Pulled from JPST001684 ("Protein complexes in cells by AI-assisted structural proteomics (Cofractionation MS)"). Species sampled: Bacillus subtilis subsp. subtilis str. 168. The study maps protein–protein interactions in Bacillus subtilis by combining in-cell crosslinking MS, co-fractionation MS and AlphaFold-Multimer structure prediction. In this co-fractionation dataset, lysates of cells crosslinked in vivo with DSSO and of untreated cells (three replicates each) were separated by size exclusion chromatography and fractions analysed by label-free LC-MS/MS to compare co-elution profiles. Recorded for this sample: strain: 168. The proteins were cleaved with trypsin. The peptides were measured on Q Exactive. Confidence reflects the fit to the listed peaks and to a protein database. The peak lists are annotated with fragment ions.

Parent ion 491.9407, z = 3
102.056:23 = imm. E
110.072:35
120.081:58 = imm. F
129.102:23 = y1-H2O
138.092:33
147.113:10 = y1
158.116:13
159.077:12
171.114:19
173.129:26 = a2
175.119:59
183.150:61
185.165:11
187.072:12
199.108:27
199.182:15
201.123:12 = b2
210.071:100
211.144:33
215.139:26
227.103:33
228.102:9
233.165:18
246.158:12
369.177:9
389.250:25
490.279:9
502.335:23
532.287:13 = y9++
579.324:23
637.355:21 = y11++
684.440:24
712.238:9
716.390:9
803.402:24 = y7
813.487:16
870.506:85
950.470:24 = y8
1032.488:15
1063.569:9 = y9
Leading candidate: LSPLLFGGEQERK
Match confidence: 0.90
Modifications: none; Bond coverage: 5 of 12; Protein: Putative cysteine desulfurase IscS 1 (iscS1, O34599); Protein positions: 220-232; Species: Bacillus subtilis; Observed mass: 1472.800 Da; Order not shown by the fragments: L1-S2, P3-L4, G7-R12